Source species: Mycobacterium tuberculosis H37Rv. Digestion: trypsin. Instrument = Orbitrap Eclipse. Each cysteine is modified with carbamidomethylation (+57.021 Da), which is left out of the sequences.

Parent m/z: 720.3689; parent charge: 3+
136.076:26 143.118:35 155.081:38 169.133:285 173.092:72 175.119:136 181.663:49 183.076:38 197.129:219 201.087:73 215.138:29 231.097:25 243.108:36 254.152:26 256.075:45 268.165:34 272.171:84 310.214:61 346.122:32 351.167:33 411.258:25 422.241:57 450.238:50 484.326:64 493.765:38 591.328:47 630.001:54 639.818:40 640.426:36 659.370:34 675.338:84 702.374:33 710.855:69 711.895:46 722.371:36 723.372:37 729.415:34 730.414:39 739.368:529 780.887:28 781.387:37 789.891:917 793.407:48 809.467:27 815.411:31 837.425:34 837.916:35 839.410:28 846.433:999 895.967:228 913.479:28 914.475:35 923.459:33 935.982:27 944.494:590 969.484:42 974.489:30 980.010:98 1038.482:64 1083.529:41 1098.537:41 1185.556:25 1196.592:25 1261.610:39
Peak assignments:
* 175.119 = y1
* 484.326 = y4
* 640.426 = y5
* 493.765 = y8²⁺
* 639.818 = y10²⁺
* 675.338 = y11²⁺
* 710.855 = y12²⁺
* 739.368 = y13²⁺
* 789.891 = y14²⁺
* 846.433 = y15²⁺
* 895.967 = y16²⁺
* 944.494 = y17²⁺
* 630.001 = y17³⁺
* 980.010 = y18²⁺
* 201.087 = b2
* 809.467 = y7-NH3
* 1098.537 = y9-NH3
* 1261.610 = y10-NH3
* 780.887 = y14-H2O²⁺
* 837.425 = y15-H2O²⁺
* 837.916 = y15-NH3²⁺
* 935.982 = y17-NH3²⁺
* 183.076 = b2-H2O
* 351.167 = b4-H2O
* 450.238 = b5-H2O
* 173.092 = a2
* 169.133 = PV-CO internal
* 197.129 = PV internal
* 215.138 = IT internal
* 268.165 = APV internal
* 310.214 = PVI internal
* 411.258 = PVIT internal
* 136.076 = imm Y
* 781.387 = y14-H2O²⁺ isotope
Leading candidate: EAAPVITGAAYECGERPLVR
Conf.: almost certain
Chemical formula: C93H151N27O30S; Precursor mass error: +0.4 ppm; Matched intensity: 81%; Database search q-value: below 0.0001; Protein's organism: Mycobacterium tuberculosis; Order taken from the database: E1-A2, Y11-E12, C13-E15, P17-V19